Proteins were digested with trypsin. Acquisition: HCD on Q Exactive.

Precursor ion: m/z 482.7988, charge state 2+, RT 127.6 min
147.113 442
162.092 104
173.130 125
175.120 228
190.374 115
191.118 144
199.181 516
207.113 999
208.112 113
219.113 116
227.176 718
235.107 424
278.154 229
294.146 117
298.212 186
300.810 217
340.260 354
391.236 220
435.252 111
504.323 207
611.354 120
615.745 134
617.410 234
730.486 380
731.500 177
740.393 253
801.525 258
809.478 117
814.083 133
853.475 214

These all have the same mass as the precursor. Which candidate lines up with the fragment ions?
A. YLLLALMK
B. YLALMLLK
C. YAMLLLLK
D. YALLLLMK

Answer: D
The matched b and y ions number 4 for A, 4 for B, 4 for C and 8 for D.

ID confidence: very strong, 99%
Interpreted peaks:
147.113,y1
278.154,y2
391.236,y3
504.323,y4
617.410,y5
730.486,y6
801.525,y7
235.107,b2
207.113,a2
199.181,internal LL-CO
227.176,internal LL
298.212,internal ALL
340.260,internal LLL